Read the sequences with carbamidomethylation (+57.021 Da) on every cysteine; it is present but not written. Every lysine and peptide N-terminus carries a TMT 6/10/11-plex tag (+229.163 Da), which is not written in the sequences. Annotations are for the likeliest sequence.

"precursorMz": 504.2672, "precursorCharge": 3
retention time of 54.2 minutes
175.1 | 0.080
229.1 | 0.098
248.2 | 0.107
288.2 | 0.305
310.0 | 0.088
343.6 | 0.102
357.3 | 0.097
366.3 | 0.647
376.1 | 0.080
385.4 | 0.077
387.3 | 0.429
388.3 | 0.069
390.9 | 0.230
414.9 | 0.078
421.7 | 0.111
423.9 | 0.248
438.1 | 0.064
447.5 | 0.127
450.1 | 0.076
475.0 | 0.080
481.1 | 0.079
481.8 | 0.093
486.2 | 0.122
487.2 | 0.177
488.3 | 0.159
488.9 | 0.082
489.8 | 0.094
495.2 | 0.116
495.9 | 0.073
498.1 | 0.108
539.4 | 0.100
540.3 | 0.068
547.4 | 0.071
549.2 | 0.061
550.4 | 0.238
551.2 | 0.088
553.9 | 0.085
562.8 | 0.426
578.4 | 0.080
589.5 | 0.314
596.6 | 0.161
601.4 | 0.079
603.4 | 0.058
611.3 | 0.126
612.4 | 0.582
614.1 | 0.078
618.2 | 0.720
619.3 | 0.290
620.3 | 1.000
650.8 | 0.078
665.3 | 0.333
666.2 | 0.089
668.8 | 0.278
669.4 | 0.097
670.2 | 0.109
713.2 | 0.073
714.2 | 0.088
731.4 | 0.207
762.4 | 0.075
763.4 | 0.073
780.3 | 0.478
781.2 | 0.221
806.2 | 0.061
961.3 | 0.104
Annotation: 175.1 [y1 +R] | 288.2 [y2 +I] | 387.3 [y3 +V] | 550.4 [y4 +Y] | 665.3 [y5 +N[Deamidated]] | 780.3 [y6 +D] | 390.9 [y6++] | 447.5 [y7++ +L] | 618.2 [b4] | 731.4 [b5 +L] | 366.3 [b5++] | 423.9 [b6++ +D] | 961.3 [b7 +N[Deamidated]] | 481.1 [b7++] | 562.8 [b8++ +Y] | 612.4 [b9++ +V] | 668.8 [b10++ +I] | 762.4 [y6-H2O] | 357.3 [b5-H2O++] | 414.9 [b6-H2O++] | 553.9 [b8-H2O++] | 603.4 [b9-H2O++] | 388.3 [y3 13C] | 551.2 [y4 13C] | 619.3 [b4 13C] | 666.2 [y5 13C] | 781.2 [y6 13C]
Match: MADALDN[Deamidated]YVIR [0.99]
Elemental formula: C63[13C]4H108N15[15N]O21S
Calculated mass: 1509.7700 Da
Bonds covered: 7 of 10
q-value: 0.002
Species: Homo sapiens
Order not fixed by the main ion series: M1-A4

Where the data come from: The sample was sourced from Homo sapiens. Sample details: material: cells (streptavidin-enriched proximity-labeled proteins); genotype: doxycycline-inducible AT1R-APEX overexpression; extract: biotin-streptavidin enrichment; method: TMT multiplexed labeling, Orbitrap. Protease for the digest: trypsin. Fragmented using CID. Expect fragment mass errors of up to 0.5 m/z.